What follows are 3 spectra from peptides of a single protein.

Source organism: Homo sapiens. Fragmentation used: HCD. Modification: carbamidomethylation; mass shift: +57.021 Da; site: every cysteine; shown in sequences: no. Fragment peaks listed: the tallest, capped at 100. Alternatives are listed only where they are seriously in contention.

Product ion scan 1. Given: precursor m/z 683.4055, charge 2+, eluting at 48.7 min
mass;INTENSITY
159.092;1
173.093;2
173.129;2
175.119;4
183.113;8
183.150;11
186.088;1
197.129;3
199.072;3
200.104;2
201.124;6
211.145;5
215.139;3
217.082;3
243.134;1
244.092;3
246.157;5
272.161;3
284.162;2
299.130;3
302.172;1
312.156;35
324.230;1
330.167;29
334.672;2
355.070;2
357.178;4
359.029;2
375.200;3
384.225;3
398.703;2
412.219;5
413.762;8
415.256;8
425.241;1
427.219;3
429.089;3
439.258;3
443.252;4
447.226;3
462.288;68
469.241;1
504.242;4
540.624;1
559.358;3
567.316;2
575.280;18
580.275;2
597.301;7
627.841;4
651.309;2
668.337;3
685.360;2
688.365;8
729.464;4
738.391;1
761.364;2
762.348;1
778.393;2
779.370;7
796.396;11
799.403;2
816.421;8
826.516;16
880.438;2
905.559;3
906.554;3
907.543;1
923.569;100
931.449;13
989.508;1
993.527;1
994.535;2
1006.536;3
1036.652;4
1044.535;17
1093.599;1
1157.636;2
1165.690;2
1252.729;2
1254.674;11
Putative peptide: ISEIPPGIGLLTR - confident, 99%
Assignments: 173.129 [a2+], 175.119 [y1+], 183.113 [b2-H2O+], 183.150 [int IP-CO], 197.129 [int LT-H2O], 199.072 [int SE-H2O], 201.124 [b2+], 211.145 [int IP], 215.139 [int LT], 217.082 [int SE], 243.134 [int EI], 302.172 [a3+], 312.156 [b3-H2O+], 330.167 [b3+], 413.762 [y8++], 415.256 [a4+], 425.241 [b4-H2O+], 427.219 [int SEIP], 443.252 [b4+], 462.288 [y9++], 559.358 [y5+], 729.464 [y7+], 826.516 [y8+], 905.559 [y9-H2O+], 906.554 [y9-H2O+ isotope], 923.569 [y9+], 1036.652 [y10+], 1165.690 [y11+], 1252.729 [y12+]

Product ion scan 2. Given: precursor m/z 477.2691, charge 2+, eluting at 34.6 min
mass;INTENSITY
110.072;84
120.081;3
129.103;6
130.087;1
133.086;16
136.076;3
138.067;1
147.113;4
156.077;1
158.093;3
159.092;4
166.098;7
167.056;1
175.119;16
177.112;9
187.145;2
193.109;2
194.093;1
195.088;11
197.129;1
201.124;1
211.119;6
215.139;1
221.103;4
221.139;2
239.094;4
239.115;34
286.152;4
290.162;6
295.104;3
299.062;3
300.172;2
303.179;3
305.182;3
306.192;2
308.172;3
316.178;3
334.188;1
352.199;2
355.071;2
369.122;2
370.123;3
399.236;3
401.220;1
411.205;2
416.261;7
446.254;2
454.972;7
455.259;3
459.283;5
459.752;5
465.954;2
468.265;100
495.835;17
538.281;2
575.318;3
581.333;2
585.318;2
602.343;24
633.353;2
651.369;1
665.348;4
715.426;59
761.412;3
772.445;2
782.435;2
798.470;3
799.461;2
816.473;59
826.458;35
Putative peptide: HTLWLQR - confident, 99%
Assignments: 110.072 [imm H], 158.093 [y1-NH3+], 159.092 [imm W], 175.119 [y1+], 187.145 [int TL-CO], 197.129 [int TL-H2O], 211.119 [a2+], 215.139 [int TL], 221.103 [b2-H2O+], 239.115 [b2+], 286.152 [y2-NH3+], 300.172 [int LW], 303.179 [y2+], 334.188 [b3-H2O+], 352.199 [b3+], 399.236 [y3-NH3+], 401.220 [int TLW], 416.261 [y3+], 468.265 [prec-H2O++], 538.281 [b4+], 585.318 [y4-NH3+], 602.343 [y4+], 633.353 [b5-H2O+], 651.369 [b5+], 715.426 [y5+], 761.412 [b6-H2O+], 798.470 [y6-H2O+], 816.473 [y6+]

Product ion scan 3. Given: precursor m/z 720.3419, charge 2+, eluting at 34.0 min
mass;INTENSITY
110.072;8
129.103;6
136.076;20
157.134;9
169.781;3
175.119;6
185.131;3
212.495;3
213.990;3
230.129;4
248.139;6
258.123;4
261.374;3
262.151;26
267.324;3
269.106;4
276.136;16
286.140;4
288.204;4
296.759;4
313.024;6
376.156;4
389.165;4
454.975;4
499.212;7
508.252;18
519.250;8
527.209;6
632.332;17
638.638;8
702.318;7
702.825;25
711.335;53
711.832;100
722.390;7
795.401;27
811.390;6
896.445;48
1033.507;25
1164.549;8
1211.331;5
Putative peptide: QFMHTYIQESR - confident, 99%
Assignments: 110.072 [imm H], 136.076 [imm Y], 175.119 [y1+], 248.139 [a2+], 258.123 [b2-H2O+], 262.151 [y2+], 269.106 [int MH], 276.136 [b2+], 389.165 [b3-H2O+], 508.252 [y8-H2O++], 519.250 [y4+], 527.209 [b4-NH3+], 632.332 [y5+], 711.335 [prec-H2O++], 711.832 [prec-NH3++], 795.401 [y6+], 896.445 [y7+], 1033.507 [y8+], 1164.549 [y9+]

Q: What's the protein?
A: Leucine-rich repeat-containing protein 39 (LRRC39, Q96DD0).

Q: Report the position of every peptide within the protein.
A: ISEIPPGIGLLTR (118-130), HTLWLQR (225-231), QFMHTYIQESR (304-314).

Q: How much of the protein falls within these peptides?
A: The covered part amounts to 31 of 335 residues (9%).